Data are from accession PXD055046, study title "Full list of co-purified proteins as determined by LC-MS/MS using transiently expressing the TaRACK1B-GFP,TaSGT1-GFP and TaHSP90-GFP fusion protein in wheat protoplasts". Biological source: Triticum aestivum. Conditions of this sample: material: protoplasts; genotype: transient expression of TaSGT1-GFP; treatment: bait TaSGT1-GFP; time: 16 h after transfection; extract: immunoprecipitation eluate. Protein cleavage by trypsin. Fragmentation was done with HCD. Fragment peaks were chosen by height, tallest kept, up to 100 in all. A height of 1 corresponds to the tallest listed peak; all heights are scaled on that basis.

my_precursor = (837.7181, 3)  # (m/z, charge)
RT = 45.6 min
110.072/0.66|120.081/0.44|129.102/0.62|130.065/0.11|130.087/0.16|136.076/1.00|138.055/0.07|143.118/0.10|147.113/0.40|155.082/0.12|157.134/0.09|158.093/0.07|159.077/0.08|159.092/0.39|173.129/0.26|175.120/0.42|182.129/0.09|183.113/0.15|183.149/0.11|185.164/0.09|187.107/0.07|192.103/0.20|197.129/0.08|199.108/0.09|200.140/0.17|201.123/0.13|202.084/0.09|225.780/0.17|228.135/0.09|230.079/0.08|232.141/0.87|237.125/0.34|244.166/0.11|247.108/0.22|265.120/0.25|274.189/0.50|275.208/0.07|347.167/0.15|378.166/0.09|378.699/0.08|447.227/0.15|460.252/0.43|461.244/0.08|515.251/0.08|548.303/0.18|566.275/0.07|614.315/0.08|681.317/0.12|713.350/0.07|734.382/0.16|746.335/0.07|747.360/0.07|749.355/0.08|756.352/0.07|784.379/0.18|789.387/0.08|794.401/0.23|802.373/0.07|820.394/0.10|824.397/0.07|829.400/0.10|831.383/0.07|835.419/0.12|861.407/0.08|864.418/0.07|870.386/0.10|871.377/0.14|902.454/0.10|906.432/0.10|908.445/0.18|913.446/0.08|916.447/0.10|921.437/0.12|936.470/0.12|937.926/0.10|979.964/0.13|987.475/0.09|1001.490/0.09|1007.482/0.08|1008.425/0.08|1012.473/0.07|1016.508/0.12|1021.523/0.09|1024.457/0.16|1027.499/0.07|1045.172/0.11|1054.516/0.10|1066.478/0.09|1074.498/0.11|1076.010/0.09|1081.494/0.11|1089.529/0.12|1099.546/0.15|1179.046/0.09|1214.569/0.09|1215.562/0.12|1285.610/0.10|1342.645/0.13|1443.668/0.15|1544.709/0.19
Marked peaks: 136.076 immonium Y; 129.102 y1-H2O; 147.113 y1; 159.092 immonium W; 237.125 a2; 265.120 b2; 247.108 b2-H2O; 1544.709 y14; 548.303 y5; 130.087 y1-NH3; 734.382 y6; 1443.668 y13; 1099.546 y9; 1342.645 y12; 1215.562 y10 13C; 936.470 y8; 835.419 y7; 1074.498 y20++; 1285.610 y11; 937.926 y17++; 1214.569 y10; 187.107 y3-NH3++; 275.208 y2
Candidates, best first:
* YTVGDTSGWTTGADYTTWASDKK, 99%
Mods: none | Calculated monoisotopic mass: 2510.1238 Da | Bonds covered: 15 of 22 | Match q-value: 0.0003 | Stretches of unproven order: Y1-T2, G4-T6, S7-W9, A19-D21